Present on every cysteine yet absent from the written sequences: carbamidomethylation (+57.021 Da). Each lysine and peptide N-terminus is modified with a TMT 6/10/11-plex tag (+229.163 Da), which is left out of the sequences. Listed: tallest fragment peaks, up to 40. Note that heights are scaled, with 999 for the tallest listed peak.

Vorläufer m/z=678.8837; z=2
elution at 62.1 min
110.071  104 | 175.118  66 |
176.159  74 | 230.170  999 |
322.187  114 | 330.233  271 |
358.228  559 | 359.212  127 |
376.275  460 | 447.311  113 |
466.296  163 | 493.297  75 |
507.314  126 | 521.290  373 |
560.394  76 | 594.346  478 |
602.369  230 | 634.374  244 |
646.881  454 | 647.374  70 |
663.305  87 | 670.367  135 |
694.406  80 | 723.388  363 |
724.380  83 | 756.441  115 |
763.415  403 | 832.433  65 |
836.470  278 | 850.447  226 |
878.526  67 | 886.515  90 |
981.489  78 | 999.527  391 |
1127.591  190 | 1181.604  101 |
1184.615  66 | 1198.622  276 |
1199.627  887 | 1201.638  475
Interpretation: QYLESMK [0.99]
Mods: only the fixed ones
Calculated mass: 1355.7525 Da
Precursor error: +0.3 ppm
Matched intensity: 57%
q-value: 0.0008
Observed mass: 1355.753 Da
Order not fixed by the main ion series: none
Explained peaks: 376.275 = y1 | 507.314 = y2 | 594.346 = y3 | 723.388 = y4 | 836.470 = y5 | 999.527 = y6 | 358.228 = b1 | 521.290 = b2 | 634.374 = b3 | 763.415 = b4 | 850.447 = b5 | 981.489 = b6 | 832.433 = b5-H2O | 330.233 = a1 | 493.297 = a2 | 670.367 = prec-NH3^2+ | 230.170 = cleaved tag

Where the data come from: Origin (species): Felis catus. Experimental condition: material: kidney cortex. The protease here was trypsin. Instrument for these spectra: Orbitrap Fusion Lumos.